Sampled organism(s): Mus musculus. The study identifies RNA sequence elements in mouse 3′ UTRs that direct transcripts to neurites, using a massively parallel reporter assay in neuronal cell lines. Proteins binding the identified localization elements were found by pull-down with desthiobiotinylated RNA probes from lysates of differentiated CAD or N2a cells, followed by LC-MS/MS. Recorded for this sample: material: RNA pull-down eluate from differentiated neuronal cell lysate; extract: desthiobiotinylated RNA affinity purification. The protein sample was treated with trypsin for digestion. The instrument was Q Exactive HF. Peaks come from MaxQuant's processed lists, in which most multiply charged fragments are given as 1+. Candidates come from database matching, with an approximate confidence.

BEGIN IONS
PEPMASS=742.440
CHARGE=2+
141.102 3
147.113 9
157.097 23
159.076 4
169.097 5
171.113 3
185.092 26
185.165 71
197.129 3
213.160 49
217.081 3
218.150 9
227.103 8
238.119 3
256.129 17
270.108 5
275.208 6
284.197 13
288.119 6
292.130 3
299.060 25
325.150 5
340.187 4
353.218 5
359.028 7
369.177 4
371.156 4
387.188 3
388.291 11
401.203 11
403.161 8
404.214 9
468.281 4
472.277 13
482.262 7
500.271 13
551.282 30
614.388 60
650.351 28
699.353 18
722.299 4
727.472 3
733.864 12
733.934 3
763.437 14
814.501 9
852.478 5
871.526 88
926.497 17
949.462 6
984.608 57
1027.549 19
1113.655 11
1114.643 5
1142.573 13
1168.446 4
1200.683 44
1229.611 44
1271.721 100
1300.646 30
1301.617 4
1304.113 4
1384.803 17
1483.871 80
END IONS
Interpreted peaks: 147.113: y1, 275.208: y2, 388.291: y3, 614.388: y5, 727.472: y6, 814.501: y7, 871.526: y8, 984.608: y9, 1113.655: y10, 1200.683: y11, 1271.721: y12, 1384.803: y13, 213.160: b2, 284.197: b3, 500.271: b5, 353.218: b4-18, 482.262: b5-18, 852.478: b9-18, 185.165: a2, 472.277: a5, 733.934: precursor-17^2+, 1483.871: precursor, 159.076: int AS, 171.113: int LG, 217.081: int SE, 227.103: int PE, 270.108: int ASE-18, 288.119: int ASE, 340.187: int LPE, 387.188: int SELG, 401.203: int IASE, 468.281: int PELK
Likeliest peptide: VIASELGSLPELKK - very high
Matched intensity: 64%
Precursor neutral mass: 1482.865 Da
Order not shown by the fragments: P10-E11